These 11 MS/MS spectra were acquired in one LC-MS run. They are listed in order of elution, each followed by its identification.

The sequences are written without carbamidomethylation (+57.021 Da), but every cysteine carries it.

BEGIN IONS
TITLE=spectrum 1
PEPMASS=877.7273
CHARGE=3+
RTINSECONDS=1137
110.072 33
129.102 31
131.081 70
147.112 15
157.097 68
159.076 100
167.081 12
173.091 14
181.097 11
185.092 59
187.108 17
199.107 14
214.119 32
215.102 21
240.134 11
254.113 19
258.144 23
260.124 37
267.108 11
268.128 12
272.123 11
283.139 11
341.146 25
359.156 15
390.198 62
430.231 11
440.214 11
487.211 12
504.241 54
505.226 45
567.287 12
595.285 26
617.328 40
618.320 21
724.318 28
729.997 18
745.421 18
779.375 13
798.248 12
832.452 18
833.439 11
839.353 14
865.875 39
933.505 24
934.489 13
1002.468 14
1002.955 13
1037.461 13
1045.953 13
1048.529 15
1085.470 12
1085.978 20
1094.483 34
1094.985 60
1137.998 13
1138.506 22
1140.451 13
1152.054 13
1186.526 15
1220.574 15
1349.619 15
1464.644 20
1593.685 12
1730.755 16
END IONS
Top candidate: SATPSPSSSVHEDEGDDTSKINGGEK
Estimated probability: 0.99
Peak annotations:
mz,ion
110.072,imm H
129.102,y1-H2O
131.081,a2
147.112,y1
157.097,internal-PS-CO
159.076,b2
167.081,internal-PS-H2O
173.091,internal-AT
181.097,internal-TP-H2O
185.092,internal-PS
187.108,internal-SV
199.107,internal-TP
254.113,internal-SPS-H2O
258.144,y2-H2O
260.124,b3
267.108,internal-HE
272.123,internal-SPS
359.156,internal-SPSS
390.198,y4
487.211,y5-NH3
504.241,y5
595.285,internal-PSSSVH
617.328,y6
724.318,y14-NH3++
745.421,y7
832.452,y8
865.875,y16++
933.505,y9
1045.953,y20++
1048.529,y10
1085.470,y21-H2O++
1085.978,y21-NH3++
1094.483,y21++
1094.985,y21++ isotope
1137.998,y22++
1138.506,y22++ isotope
1186.526,y23++
1220.574,y12
1349.619,y13
1464.644,y14
1593.685,y15
1730.755,y16

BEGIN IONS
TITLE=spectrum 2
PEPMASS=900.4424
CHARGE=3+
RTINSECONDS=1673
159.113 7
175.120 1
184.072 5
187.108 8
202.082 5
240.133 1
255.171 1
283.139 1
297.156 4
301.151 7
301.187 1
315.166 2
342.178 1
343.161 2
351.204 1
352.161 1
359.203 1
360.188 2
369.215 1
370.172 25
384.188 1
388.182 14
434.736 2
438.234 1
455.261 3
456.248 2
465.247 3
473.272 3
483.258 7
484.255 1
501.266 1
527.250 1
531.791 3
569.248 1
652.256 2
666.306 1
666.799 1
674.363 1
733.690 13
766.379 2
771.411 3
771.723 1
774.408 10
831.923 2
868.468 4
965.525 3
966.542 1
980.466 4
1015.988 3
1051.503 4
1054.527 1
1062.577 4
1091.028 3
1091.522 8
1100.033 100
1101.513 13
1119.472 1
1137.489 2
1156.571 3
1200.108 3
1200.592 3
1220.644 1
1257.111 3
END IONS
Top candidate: SVNSIPAACHDNGRASPPPPPAFPSR
Estimated probability: 0.99
Peak annotations:
mz,ion
159.113,a2
175.120,y1
184.072,internal-NS-H2O
187.108,b2
202.082,internal-NS
240.133,internal-PAA
283.139,b3-H2O
297.156,internal-NSI-H2O
301.151,b3
315.166,internal-NSI
342.178,y3-NH3
359.203,y3
360.188,a4
369.215,internal-SIPA
370.172,b4-H2O
388.182,b4
434.736,y8++
473.272,a5
483.258,y9++
501.266,b5
531.791,y10++
652.256,internal-PAACHD
674.363,y6
771.411,y7
774.408,y15++
831.923,y16++
868.468,y8
965.525,y9
980.466,y18++
1015.988,y19++
1051.503,y20++
1062.577,y10
1091.028,y21-H2O++
1091.522,y21-NH3++
1100.033,y21++
1156.571,y22++
1220.644,y12
1257.111,y24++

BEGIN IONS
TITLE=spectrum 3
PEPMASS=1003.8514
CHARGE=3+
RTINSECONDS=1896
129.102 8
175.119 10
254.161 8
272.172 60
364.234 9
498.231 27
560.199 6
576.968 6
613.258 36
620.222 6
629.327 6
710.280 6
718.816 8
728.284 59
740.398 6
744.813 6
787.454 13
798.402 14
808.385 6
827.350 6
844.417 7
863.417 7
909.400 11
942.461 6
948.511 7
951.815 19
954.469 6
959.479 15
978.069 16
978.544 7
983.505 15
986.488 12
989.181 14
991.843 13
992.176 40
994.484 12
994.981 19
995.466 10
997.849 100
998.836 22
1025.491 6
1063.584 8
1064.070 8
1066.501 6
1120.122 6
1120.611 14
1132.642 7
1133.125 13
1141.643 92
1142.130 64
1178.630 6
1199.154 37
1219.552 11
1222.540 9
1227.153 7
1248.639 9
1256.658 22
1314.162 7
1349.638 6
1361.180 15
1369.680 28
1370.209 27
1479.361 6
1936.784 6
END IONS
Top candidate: RPEDDDPTEQPRPPPRPTTSLLLEPR
Estimated probability: 0.90
Peak annotations:
mz,ion
175.119,y1
254.161,b2
272.172,y2
498.231,b4
613.258,b5
710.280,b6-H2O
718.816,b12++
728.284,b6
787.454,y14++
942.461,b16++
951.815,y25+++
978.069,y17++
997.849,prec-H2O+++
1132.642,y20-H2O++
1133.125,y20-NH3++
1141.643,y20++
1199.154,y21++
1248.639,b22++
1256.658,y22++
1314.162,y23++
1361.180,b24-NH3++
1369.680,b24++
1370.209,y24-NH3++

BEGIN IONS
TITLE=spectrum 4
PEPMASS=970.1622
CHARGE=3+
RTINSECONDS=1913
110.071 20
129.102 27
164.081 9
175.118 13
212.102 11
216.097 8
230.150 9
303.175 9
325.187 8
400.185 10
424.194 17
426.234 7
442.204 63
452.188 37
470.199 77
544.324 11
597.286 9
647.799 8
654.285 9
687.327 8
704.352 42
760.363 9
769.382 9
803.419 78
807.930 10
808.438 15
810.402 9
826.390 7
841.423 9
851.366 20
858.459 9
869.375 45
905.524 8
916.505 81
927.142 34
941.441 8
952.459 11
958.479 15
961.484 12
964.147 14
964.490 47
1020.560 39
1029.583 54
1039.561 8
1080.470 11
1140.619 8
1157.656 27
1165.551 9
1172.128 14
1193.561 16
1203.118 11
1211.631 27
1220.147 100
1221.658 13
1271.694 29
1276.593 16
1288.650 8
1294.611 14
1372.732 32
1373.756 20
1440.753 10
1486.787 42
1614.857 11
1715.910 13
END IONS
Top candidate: ASSSHPSSQPNLTKNTNQLIVCQLQR
Estimated probability: 0.99
Peak annotations:
mz,ion
110.071,imm H
175.118,y1
212.102,internal-PN
216.097,internal-SQ
230.150,internal-TK
303.175,y2
325.187,internal-PNL
400.185,internal-PSSQ
426.234,internal-PNLT
442.204,a5
452.188,b5-H2O
470.199,b5
544.324,y4
597.286,b12++
647.799,b13++
654.285,b7
687.327,y5-NH3
704.352,y5
760.363,b15-NH3++
803.419,y6
807.930,y13++
808.438,y13++ isotope
810.402,b16-H2O++
851.366,b9-H2O
858.459,y14++
869.375,b9
916.505,y7
964.147,prec-H2O+++
964.490,prec-NH3+++
1020.560,y17++
1029.583,y8
1080.470,b11
1140.619,y9-NH3
1157.656,y9
1193.561,b12
1211.631,y21-NH3++
1220.147,y21++
1271.694,y10
1276.593,b13-H2O
1288.650,y22++
1294.611,b13
1372.732,y11
1486.787,y12
1614.857,y13
1715.910,y14

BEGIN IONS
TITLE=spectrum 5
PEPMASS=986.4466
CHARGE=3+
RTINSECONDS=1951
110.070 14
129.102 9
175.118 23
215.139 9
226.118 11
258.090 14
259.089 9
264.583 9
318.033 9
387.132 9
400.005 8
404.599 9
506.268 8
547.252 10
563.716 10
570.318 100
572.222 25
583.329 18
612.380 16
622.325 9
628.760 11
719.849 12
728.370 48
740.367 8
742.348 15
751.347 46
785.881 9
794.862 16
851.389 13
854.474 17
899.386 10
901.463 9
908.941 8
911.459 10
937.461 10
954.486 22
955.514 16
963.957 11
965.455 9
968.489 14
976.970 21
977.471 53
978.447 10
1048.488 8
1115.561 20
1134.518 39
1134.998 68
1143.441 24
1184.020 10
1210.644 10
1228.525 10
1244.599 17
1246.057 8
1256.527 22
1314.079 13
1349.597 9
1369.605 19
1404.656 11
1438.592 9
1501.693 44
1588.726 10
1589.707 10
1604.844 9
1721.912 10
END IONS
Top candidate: ICHEGSSQEDLLSPCECTGTLGTIHR
Estimated probability: 0.90
Peak annotations:
mz,ion
110.070,imm H
175.118,y1
387.132,internal-PCE
563.716,b10-NH3++
572.222,b10++
583.329,y5
628.760,b11++
742.348,y13-H2O++
751.347,y13++
794.862,y14++
851.389,y15++
854.474,y8
955.514,y9
965.455,y17++
1115.561,y10
1143.441,b10
1228.525,a11
1244.599,y11
1256.527,b11
1369.605,b12
1404.656,y12
1501.693,y13
1588.726,y14

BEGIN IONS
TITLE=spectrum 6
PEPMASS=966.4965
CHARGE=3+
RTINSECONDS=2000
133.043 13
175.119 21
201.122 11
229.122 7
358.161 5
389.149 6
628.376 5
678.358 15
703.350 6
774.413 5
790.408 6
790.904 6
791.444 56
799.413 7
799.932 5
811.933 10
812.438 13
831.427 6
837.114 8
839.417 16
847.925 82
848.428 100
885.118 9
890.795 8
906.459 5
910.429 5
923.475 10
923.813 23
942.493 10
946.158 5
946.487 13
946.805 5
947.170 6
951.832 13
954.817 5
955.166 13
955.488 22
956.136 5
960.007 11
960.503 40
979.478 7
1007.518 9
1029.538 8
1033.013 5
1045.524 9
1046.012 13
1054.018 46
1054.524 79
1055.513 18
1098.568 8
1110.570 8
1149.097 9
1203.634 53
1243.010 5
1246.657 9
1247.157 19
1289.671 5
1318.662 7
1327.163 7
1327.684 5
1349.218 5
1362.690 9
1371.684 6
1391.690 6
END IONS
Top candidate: EVCPVTHRPALYRDPVTDIPYATAR
Estimated probability: 0.90
Peak annotations:
mz,ion
133.043,imm C(cam)
175.119,y1
201.122,a2
229.122,b2
389.149,b3
678.358,y6
703.350,b12-H2O++
774.413,y7-NH3
790.408,b13++
790.904,b13++ isotope
791.444,y7
837.114,y22+++
839.417,b14-NH3++
847.925,b14++
848.428,b14++ isotope
906.459,y8
960.007,y17++
960.503,prec-H2O+++
979.478,b8
1007.518,y9
1029.538,y18-NH3++
1045.524,b18-NH3++
1054.018,b18++
1054.524,b18++ isotope
1110.570,b19++
1203.634,y11
1246.657,y22-NH3++
1247.157,y22-NH3++ isotope
1318.662,y12

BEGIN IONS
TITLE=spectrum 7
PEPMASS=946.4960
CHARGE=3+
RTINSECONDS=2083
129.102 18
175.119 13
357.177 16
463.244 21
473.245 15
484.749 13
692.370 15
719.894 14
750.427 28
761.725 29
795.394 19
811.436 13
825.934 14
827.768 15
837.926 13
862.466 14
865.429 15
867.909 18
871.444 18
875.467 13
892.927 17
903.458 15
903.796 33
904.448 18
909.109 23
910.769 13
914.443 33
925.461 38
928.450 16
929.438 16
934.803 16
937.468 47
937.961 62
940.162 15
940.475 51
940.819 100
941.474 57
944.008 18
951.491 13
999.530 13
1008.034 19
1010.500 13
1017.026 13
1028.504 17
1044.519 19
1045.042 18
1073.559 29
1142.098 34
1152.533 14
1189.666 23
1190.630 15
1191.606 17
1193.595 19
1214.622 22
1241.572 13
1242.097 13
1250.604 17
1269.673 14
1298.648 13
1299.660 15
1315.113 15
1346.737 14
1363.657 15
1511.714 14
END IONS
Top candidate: LQDVVHMQGGSPLQASPDKVPLEVHR
Estimated probability: 0.90
Peak annotations:
mz,ion
175.119,y1
357.177,b3
692.370,b6
750.427,y6
827.768,y23+++
940.475,prec-H2O+++
940.819,prec-NH3+++
944.008,y18++
999.530,y19-NH3++
1008.034,y19++
1044.519,b20++
1073.559,y20++
1142.098,y21++
1152.533,b11
1189.666,y10
1191.606,y22++
1298.648,y24++

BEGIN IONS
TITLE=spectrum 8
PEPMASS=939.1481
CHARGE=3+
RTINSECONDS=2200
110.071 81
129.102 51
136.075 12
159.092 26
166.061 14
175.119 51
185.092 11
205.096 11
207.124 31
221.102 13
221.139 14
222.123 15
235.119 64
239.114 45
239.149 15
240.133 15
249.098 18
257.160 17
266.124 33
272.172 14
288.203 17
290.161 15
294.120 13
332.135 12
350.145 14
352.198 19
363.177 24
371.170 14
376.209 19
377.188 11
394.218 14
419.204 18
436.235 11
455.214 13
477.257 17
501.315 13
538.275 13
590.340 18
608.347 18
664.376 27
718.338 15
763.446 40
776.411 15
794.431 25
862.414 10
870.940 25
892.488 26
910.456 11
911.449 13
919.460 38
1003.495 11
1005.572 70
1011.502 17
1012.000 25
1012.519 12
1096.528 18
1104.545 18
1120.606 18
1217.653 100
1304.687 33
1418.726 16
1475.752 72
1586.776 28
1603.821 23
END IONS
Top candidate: KQHTIWPSPHQGNSPDLEVYNVIR
Estimated probability: 0.99
Peak annotations:
mz,ion
110.071,imm H
136.075,imm Y
159.092,imm W
175.119,y1
185.092,internal-PS
207.124,internal-PH-CO
221.102,internal-HT-H2O
235.119,internal-PH
239.114,internal-HT
239.149,b2-H2O
240.133,b2-NH3
257.160,b2
266.124,internal-QH
288.203,y2
352.198,internal-HTI
363.177,internal-PHQ
371.170,internal-WPS
376.209,b3-H2O
394.218,b3
419.204,internal-PSPH
455.214,internal-PDLE
477.257,b4-H2O
501.315,y4
538.275,internal-HTIW
590.340,b5-H2O
608.347,b5
664.376,y5
763.446,y6
794.431,b6
870.940,y15++
892.488,y7
910.456,y16-H2O++
919.460,y16++
1005.572,y8
1011.502,y18++
1012.000,y18++ isotope
1104.545,y19++
1120.606,y9
1217.653,y10
1304.687,y11
1418.726,y12
1475.752,y13
1586.776,y14-NH3
1603.821,y14

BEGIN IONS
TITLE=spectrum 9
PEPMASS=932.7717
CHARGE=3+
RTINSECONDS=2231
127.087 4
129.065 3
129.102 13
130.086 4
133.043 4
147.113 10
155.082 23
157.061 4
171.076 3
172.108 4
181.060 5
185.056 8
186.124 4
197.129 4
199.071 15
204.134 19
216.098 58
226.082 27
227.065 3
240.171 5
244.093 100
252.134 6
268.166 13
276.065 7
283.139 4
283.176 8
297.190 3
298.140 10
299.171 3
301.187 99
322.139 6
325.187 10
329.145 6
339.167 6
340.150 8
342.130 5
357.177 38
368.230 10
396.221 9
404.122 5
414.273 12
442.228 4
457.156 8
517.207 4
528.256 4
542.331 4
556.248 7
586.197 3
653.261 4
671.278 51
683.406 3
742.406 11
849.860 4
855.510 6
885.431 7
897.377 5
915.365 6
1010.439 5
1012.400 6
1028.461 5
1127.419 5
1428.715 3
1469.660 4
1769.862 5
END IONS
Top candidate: NEIPGLGACDPEDDESNKLAEQLPGK
Estimated probability: 0.90
Peak annotations:
mz,ion
127.087,internal-PG-CO
129.065,internal-GA
129.102,y1-H2O
130.086,y1-NH3
133.043,imm C(cam)
147.113,y1
155.082,internal-PG
186.124,y2-H2O
204.134,y2
216.098,a2
226.082,b2-H2O
227.065,b2-NH3
244.093,b2
268.166,internal-IPG
276.065,internal-CD
283.176,y3-H2O
299.171,internal-GLGA
301.187,y3
325.187,internal-PGLG
329.145,internal-AEQ
339.167,b3-H2O
340.150,b3-NH3
342.130,internal-DPE
357.177,b3
396.221,internal-QLPG
404.122,internal-GACD
414.273,y4
442.228,internal-LAEQ
457.156,internal-DPED
542.331,y5
586.197,internal-PEDDE
742.406,y7
885.431,y16++
1428.715,y13
1769.862,y16

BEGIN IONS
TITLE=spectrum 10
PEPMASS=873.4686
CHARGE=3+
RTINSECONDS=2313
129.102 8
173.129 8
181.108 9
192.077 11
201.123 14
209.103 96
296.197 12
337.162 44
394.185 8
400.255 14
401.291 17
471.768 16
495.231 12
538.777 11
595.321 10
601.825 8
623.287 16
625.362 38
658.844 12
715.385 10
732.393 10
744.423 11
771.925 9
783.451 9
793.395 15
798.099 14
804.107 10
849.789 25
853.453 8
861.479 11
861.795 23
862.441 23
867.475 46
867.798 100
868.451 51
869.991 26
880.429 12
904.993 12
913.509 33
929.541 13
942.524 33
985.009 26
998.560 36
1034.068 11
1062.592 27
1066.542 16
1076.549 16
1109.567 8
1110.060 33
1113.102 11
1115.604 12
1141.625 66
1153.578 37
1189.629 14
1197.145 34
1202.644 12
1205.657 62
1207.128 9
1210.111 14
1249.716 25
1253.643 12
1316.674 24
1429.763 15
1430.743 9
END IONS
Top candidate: AHQGTGAGISPVILNSGEGKEVDILR
Estimated probability: 0.99
Peak annotations:
mz,ion
173.129,internal-IS-CO
181.108,a2
201.123,internal-IS
209.103,b2
337.162,b3
394.185,b4
401.291,y3
495.231,b5
538.777,b12++
595.321,b13++
601.825,y11++
623.287,b7
658.844,y12++
715.385,y13++
744.423,y6
771.925,y14++
793.395,b9
804.107,y24+++
849.789,y25+++
861.479,y16-NH3++
867.475,prec-H2O+++
867.798,prec-NH3+++
869.991,y16++
880.429,b10
904.993,y17-NH3++
913.509,y17++
929.541,y8
998.560,y19++
1034.068,y20++
1062.592,y21++
1076.549,b12
1109.567,b23++
1113.102,y22++
1115.604,y10
1141.625,y23++
1189.629,b13
1197.145,y24-NH3++
1202.644,y11
1205.657,y24++
1316.674,y12
1429.763,y13

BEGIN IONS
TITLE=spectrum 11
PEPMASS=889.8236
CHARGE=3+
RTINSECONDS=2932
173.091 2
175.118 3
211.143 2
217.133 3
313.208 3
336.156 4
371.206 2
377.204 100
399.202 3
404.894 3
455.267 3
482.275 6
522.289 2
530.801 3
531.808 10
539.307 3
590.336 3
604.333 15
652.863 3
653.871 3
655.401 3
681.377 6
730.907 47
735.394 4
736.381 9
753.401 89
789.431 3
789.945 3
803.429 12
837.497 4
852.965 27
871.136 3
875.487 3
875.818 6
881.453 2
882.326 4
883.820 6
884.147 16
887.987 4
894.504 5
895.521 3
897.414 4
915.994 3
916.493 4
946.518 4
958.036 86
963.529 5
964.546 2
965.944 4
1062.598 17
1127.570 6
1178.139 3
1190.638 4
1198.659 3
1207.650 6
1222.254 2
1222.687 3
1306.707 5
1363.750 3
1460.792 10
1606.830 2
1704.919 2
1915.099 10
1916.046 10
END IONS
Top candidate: RRPEVDPLPFPGPFPAGPLAVAGGPR
Estimated probability: 0.99
Peak annotations:
mz,ion
175.118,y1
211.143,internal-PL
313.208,b2
377.204,b6++
399.202,internal-PFPG
455.267,internal-PLPF
482.275,b8++
522.289,b9-NH3++
530.801,b9++
531.808,y12++
539.307,b4
604.333,b10++
652.863,b11++
653.871,y14++
681.377,b12++
730.907,y16++
735.394,b6-H2O
736.381,b6-NH3
753.401,b6
803.429,b14++
837.497,y9
852.965,y18++
883.820,prec-H2O+++
884.147,prec-NH3+++
894.504,y10
915.994,b17++
916.493,b17++ isotope
946.518,b8-NH3
958.036,y20++
963.529,b8
1062.598,y12
1178.139,y24++
1190.638,b10-NH3
1198.659,b24++
1207.650,b10
1306.707,y14
1363.750,y15
1460.792,y16
1704.919,y18

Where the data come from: Recorded for this sample: run type: standard. Precursors were fragmented using HCD. The sample consists of synthetic peptides.